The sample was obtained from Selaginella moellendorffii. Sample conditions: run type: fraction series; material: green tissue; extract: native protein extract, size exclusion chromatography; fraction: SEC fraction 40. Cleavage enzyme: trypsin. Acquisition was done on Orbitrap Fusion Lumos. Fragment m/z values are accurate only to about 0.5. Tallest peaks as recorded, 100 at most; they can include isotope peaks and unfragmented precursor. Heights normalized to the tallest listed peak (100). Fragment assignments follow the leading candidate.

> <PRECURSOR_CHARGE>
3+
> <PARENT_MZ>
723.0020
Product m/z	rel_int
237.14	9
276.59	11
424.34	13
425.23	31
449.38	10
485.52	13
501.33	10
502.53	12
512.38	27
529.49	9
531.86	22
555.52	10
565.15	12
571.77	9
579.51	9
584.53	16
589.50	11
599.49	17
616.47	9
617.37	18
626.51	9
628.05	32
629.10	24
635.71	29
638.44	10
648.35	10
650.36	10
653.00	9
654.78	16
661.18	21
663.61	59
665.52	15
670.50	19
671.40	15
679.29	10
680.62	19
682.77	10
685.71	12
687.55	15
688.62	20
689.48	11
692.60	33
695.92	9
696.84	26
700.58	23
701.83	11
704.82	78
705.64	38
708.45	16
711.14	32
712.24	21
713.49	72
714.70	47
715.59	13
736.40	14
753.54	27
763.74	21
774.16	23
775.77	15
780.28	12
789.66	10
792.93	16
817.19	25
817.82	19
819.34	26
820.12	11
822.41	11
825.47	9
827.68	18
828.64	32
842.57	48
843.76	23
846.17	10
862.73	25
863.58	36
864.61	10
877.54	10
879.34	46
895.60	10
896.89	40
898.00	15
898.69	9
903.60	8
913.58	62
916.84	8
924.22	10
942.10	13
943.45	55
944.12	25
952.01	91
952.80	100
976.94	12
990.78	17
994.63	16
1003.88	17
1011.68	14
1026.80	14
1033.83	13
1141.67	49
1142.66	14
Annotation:
512.38	y4
628.05	b11++
653.00	y12++
663.61	b12++
670.50	y6
825.47	y8-NH3
828.64	b16++
842.57	y8
843.76	y8 iso1
863.58	b8
864.61	b8 iso1
879.34	b17++
895.60	y9-H2O
903.60	y17++
913.58	y9
952.01	y18++
994.63	b9
1033.83	y19++
1141.67	b10
1142.66	b10 iso1
Call: TYPEDSAVMFLADGSATYTK (0.99)
Modified residues: none | Precursor mass error: +0.7 ppm | Explained intensity: 28% | Bond coverage: 11 of 19 | Measured neutral mass: 2165.984 Da